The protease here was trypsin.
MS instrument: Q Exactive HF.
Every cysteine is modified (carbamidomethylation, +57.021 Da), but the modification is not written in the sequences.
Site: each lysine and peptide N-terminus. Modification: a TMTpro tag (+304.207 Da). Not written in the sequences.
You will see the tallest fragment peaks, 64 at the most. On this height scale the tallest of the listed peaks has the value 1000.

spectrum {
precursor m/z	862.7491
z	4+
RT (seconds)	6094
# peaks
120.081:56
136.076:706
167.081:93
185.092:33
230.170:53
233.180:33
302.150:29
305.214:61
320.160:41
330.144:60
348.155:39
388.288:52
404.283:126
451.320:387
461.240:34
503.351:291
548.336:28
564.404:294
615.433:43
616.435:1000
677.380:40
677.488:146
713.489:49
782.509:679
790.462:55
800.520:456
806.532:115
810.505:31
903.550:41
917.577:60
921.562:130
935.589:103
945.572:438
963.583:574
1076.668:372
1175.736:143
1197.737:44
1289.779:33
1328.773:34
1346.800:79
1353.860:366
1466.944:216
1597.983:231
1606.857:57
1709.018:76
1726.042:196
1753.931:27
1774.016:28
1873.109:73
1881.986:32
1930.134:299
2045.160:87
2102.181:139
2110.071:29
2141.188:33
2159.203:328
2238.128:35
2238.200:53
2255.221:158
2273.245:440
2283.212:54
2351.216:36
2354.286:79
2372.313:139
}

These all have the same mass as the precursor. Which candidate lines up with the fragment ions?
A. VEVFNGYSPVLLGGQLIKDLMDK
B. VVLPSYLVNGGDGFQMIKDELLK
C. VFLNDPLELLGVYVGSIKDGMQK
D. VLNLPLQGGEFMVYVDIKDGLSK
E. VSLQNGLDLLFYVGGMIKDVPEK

Option B, VVLPSYLVNGGDGFQMIKDELLK. Matched b and y ions: 2 for A, 26 for B, 2 for C, 2 for D and 2 for E.

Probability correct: 0.99
Marked peaks:
451.320 y1
564.404 y2
677.488 y3
806.532 y4
921.562 y5
1353.860 y6
1466.944 y7
1597.983 y8
1726.042 y9
1873.109 y10
1930.134 y11
2045.160 y12
2102.181 y13
2159.203 y14
2273.245 y15
2372.313 y16
404.283 b1
503.351 b2
616.435 b3
713.489 b4
800.520 b5
963.583 b6
1076.668 b7
1175.736 b8
1289.779 b9
1346.800 b10
903.550 y5-H2O
1709.018 y9-NH3
2141.188 y14-H2O
2255.221 y15-H2O
2354.286 y16-H2O
782.509 b5-H2O
945.572 b6-H2O
935.589 a6
167.081 int(PS-H2O)
185.092 int(PS)
330.144 int(PSY-H2O)
348.155 int(PSY)
461.240 int(LPSY)
548.336 int(KD)
677.380 int(KDE)
790.462 int(IKDE)
120.081 immonium F
136.076 immonium Y
305.214 intact tag